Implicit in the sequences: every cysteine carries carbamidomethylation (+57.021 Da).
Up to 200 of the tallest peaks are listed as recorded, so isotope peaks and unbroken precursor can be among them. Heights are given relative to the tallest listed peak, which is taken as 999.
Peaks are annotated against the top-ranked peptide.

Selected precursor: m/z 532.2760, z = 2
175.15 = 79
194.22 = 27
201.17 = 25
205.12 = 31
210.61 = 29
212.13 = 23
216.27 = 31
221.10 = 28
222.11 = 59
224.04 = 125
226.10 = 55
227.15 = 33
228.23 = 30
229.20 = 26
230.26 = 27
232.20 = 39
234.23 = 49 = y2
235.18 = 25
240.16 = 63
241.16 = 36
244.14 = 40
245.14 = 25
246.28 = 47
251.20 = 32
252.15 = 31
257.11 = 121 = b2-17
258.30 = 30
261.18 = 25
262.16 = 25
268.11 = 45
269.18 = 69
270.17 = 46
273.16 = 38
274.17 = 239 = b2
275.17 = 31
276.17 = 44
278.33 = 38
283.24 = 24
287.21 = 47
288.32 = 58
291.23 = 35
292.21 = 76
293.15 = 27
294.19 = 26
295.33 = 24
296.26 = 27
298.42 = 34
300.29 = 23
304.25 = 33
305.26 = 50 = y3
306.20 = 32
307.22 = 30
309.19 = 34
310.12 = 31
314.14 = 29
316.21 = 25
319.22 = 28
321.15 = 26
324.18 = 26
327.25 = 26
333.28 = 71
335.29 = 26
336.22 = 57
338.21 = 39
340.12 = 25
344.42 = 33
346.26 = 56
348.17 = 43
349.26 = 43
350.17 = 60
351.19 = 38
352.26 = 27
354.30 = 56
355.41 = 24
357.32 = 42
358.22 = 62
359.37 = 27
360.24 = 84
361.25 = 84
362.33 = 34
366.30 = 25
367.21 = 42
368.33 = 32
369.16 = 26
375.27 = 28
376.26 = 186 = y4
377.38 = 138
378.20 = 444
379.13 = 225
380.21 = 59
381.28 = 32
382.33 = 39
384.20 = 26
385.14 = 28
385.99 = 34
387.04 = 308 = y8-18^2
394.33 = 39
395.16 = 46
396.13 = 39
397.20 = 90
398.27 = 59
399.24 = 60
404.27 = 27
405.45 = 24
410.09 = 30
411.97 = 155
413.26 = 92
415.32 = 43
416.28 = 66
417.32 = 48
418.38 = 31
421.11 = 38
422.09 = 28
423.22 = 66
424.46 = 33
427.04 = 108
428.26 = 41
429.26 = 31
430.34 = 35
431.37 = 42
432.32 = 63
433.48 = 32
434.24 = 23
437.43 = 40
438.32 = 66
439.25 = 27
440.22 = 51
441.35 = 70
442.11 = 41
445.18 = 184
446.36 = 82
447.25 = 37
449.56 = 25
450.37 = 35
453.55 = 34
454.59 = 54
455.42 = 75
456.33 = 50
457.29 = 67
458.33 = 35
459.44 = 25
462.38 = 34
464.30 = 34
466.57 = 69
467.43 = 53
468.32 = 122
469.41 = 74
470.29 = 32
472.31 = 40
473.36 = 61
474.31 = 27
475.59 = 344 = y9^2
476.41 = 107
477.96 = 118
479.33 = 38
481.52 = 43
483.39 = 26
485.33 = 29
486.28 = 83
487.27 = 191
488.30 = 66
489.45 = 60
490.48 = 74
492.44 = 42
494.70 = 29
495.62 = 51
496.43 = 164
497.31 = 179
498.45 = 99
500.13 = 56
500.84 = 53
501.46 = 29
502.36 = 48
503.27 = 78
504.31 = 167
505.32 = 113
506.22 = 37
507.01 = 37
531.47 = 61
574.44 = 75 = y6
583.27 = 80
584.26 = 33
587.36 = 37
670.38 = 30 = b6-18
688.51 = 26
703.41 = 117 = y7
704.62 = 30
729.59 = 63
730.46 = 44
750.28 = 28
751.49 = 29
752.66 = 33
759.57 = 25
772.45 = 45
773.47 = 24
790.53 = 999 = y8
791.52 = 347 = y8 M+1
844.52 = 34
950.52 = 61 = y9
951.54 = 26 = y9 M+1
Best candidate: LCSEVVAASK
Confidence: confident, 99%
Mods: only the fixed ones
Molecular formula: C44H78N12O16S
Precursor mass error: -0.5 ppm
Explained intensity: 23%
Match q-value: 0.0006
Species: Trypanosoma cruzi
Measured neutral mass: 1062.537 Da
Order taken from the database: S9-K10

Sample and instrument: The sample derives from Trypanosoma cruzi Dm28c. Sample details: strain: Dm28c; treatment: pull-down bait TceIF4AIII. Proteolysis was carried out with trypsin. Mass spectrometer used: LTQ Orbitrap XL ETD. Fragment tolerance: 0.5 m/z.